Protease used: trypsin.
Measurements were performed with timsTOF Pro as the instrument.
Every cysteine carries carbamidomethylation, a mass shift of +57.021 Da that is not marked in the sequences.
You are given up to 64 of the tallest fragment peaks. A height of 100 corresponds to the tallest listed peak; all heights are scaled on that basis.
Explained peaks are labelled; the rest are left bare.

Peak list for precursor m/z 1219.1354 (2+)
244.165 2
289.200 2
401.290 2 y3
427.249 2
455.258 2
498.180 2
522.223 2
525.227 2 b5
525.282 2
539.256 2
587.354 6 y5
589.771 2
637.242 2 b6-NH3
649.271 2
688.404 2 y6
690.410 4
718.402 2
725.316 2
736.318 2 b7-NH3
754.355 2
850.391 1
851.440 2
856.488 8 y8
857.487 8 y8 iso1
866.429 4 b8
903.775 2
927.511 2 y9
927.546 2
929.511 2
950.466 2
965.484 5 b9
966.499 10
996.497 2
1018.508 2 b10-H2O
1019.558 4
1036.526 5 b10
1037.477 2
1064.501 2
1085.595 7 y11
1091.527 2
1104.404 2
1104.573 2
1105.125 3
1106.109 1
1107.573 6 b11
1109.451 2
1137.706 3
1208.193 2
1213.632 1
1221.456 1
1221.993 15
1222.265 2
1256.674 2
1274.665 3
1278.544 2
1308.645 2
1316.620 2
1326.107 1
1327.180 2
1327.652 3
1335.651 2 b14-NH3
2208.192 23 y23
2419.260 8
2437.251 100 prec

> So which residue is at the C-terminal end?
It is arginine (R).

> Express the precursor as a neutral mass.
With 1.00728 as the proton mass, (m/z − 1.00728) × 2 = 2436.256 Da.

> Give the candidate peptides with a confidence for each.
DNPPTEVLVAAGSTGTAPATADLLR (prob. 0.99)

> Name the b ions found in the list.
b5, b8, b9, b10 and b11.

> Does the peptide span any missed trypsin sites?
No, none.

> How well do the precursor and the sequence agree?
The calculated m/z comes out at 1219.1321, for an error of +2.7 ppm.

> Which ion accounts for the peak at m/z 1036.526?
The peak at m/z 1036.526 is b10: the first 10 residues (DNPPTEVLVA), charge 1+.